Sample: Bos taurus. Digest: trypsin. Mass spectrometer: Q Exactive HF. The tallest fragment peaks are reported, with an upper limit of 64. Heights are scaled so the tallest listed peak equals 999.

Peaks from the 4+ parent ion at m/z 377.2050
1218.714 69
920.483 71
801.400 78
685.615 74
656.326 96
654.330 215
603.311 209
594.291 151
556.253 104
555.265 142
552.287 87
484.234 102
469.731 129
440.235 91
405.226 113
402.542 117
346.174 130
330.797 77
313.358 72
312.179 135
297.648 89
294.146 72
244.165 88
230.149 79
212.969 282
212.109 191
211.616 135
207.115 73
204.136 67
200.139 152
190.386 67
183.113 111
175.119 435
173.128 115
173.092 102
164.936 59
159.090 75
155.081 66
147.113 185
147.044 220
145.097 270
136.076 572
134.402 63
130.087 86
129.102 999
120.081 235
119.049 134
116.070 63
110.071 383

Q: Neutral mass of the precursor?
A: Using (m/z − 1.00728) × 4, the mass is 1504.791 Da.

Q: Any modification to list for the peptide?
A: None to report.

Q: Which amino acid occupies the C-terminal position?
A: R, arginine.

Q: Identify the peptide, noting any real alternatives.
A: TAKPGLHFVDQHR (confident)

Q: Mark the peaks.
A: imm H (110.07); imm F (120.08); a2 (145.10); b2-18 (155.08); b2 (173.09); y1 (175.12); y3-17^2 (212.11); y2 (312.18); y10^3 (402.54); PGLH internal (405.23); y3 (440.24); y7^2 (469.73); y4 (555.27); y10^2 (603.31); y5 (654.33); y6 (801.40)

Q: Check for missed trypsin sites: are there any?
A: Zero missed sites.

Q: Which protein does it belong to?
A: Apoptosis-associated speck-like protein containing a CARD (PYCARD, Q8HXK9), residues 107 to 119.

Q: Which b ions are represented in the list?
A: b2.

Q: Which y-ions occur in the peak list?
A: y1, y2, y3, y4, y5, y6, y7 and y10.